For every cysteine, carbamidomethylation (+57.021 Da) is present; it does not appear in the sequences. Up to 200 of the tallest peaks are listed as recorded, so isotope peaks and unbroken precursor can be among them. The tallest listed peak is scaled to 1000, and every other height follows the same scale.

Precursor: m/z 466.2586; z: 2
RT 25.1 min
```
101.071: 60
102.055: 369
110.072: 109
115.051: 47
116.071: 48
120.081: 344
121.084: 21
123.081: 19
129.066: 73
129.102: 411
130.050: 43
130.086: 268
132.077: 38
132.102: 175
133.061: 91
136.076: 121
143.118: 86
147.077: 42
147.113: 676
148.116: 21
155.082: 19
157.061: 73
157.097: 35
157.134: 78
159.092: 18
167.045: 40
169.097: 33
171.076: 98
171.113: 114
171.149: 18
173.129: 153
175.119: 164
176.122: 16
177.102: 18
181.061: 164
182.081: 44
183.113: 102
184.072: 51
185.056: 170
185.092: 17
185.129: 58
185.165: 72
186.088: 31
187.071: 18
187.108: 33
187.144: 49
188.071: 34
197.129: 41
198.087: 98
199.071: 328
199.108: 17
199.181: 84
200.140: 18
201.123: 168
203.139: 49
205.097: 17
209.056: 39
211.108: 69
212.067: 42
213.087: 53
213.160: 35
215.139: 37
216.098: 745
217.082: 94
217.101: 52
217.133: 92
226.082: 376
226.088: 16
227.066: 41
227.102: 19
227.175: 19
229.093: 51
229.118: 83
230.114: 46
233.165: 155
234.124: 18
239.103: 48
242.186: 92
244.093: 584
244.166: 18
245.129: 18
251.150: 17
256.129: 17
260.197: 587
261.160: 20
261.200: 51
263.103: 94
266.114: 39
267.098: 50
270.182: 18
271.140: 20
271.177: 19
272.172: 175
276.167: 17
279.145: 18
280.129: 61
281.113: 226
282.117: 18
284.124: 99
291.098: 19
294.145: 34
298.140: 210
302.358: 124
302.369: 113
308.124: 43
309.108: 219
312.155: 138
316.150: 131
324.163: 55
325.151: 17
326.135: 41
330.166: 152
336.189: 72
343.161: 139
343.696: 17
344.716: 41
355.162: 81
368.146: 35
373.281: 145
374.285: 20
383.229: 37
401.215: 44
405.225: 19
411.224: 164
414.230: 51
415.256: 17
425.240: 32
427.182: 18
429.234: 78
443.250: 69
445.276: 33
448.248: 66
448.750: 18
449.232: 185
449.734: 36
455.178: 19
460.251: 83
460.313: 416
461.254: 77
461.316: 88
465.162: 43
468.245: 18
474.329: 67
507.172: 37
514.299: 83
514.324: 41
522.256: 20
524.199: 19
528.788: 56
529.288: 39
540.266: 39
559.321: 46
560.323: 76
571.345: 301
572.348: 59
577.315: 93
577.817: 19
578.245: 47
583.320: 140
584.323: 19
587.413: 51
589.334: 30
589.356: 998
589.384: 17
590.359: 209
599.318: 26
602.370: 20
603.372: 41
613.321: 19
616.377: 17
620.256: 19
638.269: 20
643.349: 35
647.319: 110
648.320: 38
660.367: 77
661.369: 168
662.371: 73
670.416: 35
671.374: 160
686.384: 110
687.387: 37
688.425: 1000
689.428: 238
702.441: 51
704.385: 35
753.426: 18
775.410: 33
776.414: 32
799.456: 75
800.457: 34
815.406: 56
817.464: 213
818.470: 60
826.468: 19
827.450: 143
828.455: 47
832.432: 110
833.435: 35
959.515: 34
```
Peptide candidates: {"NEVESLLK": "99%"}
Matched intensity: 54%
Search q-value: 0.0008
Order taken from the database: none
Assigned peaks:
Imm-E 102.055
y1-H2O 129.102
y1-NH3 130.086
y1 147.113
y1 M+1 148.116
SL-CO internal 173.129
SL-H2O internal 183.113
ES-H2O internal 199.071
LL-CO internal 199.181
SL internal 201.123
EV-H2O internal 211.108
a2 216.098
ES internal 217.082
a2 M+1 217.101
b2-H2O 226.082
b2-NH3 227.066
LL internal 227.175
EV internal 229.118
y2-H2O 242.186
b2 244.093
y2 260.197
y2 M+1 261.200
VES-H2O internal 298.140
ESL-H2O internal 312.155
VES internal 316.150
b3-H2O 325.151
b3-NH3 326.135
ESL internal 330.166
b3 343.161
y6^2 344.716
y3 373.281
y3 M+1 374.285
VESL internal 429.234
ESLL internal 443.250
b4-NH3 455.178
y4 460.313
y4 M+1 461.316
y5-H2O 571.345
y5-H2O M+1 572.348
y5 589.356
y5 M+1 590.359
y6-H2O 670.416
y6 688.425
y6 M+1 689.428
y7-H2O 799.456
y7-H2O M+1 800.457
y7 817.464
y7 M+1 818.470

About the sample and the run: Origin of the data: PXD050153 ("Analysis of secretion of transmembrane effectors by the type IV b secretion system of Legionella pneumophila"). Biological source: Legionella pneumophila. Peptides were generated by digestion with trypsin. Spectra from Q Exactive, fragmentation method HCD.